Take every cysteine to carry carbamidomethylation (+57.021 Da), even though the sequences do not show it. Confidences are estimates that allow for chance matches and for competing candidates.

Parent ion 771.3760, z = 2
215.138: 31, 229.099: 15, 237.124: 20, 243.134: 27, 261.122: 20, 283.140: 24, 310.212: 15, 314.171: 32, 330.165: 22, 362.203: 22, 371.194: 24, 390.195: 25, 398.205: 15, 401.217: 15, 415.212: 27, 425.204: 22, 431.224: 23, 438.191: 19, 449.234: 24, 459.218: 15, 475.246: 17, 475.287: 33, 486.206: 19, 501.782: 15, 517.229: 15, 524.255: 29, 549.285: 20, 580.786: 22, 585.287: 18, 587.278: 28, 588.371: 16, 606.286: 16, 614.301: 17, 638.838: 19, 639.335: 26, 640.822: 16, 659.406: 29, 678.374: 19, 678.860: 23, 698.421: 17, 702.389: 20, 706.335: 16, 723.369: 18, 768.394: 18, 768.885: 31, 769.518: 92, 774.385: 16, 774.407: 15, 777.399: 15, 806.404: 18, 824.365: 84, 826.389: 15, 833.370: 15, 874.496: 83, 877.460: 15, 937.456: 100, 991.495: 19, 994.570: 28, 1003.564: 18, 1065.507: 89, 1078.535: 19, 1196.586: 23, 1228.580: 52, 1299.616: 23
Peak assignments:
| m/z | ion |
|---|---|
| 824.365 | y6 |
| 937.456 | y7 +I |
| 1065.507 | y8 +Q |
| 1228.580 | y9 +Y |
| 1299.616 | y10 +A |
| 243.134 | b2 +EL |
| 314.171 | b3 +A |
| 524.255 | y8-H2O++ |
| 587.278 | b5-H2O |
| 215.138 | a2 |
Top candidate: ELAYQICNEFVR, probable
Mods: only the fixed ones | Molecular formula: C68H104N18O21S | Calculated mass: 1540.7344 Da | Precursor mass error: +2.0 ppm | Explained intensity: 29% | Cleavages seen: 5 of 11

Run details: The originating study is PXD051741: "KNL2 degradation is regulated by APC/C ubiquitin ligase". The sample comes from Arabidopsis thaliana. Sample details: extract: IgG bead affinity purification, in-gel tryptic digest. Enzyme used for proteolysis: trypsin. Mass spectrometer: maXis.